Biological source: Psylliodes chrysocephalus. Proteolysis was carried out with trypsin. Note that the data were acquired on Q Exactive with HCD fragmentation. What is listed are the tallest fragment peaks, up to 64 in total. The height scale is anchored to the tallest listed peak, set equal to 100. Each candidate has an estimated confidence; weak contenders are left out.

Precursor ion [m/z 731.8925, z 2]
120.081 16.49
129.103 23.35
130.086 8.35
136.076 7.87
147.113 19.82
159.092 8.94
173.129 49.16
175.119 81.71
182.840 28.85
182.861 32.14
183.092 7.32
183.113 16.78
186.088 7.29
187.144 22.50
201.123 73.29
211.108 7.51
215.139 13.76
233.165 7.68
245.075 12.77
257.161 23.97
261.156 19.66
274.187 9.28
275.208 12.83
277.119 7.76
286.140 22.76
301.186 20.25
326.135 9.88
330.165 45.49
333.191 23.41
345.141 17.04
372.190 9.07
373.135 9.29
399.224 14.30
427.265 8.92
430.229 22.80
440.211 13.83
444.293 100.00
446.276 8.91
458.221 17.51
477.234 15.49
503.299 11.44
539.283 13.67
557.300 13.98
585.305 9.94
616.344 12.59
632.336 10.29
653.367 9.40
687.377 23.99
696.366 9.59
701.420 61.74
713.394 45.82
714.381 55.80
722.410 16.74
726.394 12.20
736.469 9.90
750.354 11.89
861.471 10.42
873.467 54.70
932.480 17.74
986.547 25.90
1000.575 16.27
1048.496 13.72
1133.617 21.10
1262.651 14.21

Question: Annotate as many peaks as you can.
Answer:
imm. F: 120.081
y1-H2O: 129.103
y1-NH3: 130.086
y1: 147.113
a2: 173.129
b2-H2O: 183.113
b2: 201.123
y2: 275.208
internal LGD: 286.140
b3: 330.165
b4: 477.234
y6: 701.420
y8: 873.467
y9: 986.547
y10: 1133.617
y11: 1262.651

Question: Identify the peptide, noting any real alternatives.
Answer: SLEFLGDPETVKK
Estimated probability: 99%

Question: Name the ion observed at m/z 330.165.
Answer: The m/z 330.165 peak is b3, meaning the first 3 residues (SLE), charge 1+.

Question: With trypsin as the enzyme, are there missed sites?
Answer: Missed sites: 1, after K12.